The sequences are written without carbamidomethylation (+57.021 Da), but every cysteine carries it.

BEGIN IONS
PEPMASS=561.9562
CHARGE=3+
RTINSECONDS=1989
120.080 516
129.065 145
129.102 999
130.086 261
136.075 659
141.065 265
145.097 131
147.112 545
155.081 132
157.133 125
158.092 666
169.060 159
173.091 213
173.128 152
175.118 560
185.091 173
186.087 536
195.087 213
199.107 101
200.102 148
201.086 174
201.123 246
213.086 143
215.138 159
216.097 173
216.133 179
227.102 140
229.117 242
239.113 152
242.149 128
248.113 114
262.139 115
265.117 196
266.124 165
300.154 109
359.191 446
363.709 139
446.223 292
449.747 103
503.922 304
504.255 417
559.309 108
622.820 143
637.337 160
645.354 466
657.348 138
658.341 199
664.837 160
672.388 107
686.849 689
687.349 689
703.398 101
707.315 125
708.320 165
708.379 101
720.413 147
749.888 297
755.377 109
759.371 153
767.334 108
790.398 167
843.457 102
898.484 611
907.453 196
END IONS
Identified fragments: y1 at 147.112, y2 at 262.139, y3 at 359.191, y4 at 446.223, y5 at 559.309, y6 at 672.388, y8 at 898.484, y8++ at 449.747, y12++ at 657.348, y14++ at 749.888, b2 at 186.087, y1-H2O at 129.102, y1-NH3 at 130.086, b2-NH3 at 169.060, a2 at 158.092
Sequences that fit: {"NAGQEASKPELLSPDK": "99%"}
Modified residues: none
Elemental formula: C71H118N20O27
Theoretical neutral mass: 1682.8475 Da
Precursor error: -0.4 ppm
Explained intensity: 33%
Cleavages seen: 9 of 15
From protein: Iron-sulfur cluster assembly factor IBA57, mitochondrial (IBA57, A0A671Y8U0)
Taxon: Sparus aurata
Order not shown by the fragments: N1-A2, G3-Q4, E5-K8, P9-E10

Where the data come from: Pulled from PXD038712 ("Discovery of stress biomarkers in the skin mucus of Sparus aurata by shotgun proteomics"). The sample comes from Sparus aurata. Enzyme: trypsin. Instrument = Q Exactive.